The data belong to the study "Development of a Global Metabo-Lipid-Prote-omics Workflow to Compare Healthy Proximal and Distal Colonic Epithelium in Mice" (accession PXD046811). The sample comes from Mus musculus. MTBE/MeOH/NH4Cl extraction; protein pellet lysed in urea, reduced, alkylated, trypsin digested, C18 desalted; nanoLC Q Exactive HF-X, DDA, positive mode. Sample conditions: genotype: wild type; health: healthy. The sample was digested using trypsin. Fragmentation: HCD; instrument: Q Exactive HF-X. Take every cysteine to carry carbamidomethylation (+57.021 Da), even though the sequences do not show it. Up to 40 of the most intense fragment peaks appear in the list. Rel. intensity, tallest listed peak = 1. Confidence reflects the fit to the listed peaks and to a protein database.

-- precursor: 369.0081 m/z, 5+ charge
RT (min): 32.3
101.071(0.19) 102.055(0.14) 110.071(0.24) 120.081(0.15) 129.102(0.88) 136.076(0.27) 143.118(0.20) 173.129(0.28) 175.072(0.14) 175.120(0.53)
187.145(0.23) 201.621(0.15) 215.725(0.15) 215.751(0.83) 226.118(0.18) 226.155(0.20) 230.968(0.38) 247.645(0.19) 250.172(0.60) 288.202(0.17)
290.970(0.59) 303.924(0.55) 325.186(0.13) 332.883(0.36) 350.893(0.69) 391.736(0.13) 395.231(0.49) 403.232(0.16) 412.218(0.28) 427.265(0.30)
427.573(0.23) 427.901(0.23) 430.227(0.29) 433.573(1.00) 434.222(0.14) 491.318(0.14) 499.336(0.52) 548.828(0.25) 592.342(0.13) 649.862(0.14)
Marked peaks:
175.120: y1
499.336: y4
250.172: y4^2
427.265: y7^2
491.318: y8^2
548.828: y9^2
592.342: y10^2
395.231: y10^3
649.862: y11^2
433.573: y11^3
430.227: b4
325.186: b3-H2O
412.218: b4-H2O
187.145: a2
101.071: immonium Q
102.055: immonium E
Call: LTQSLDSDKPKEPVKR
Reliability: almost certain, 99%
Modifications: none
Elemental formula: C79H137N23O27
Calculated mass: 1840.0054 Da
Matched intensity: 42%
Bond coverage: 8 of 15
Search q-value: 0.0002
Species: Mus musculus
Measured neutral mass: 1840.004 Da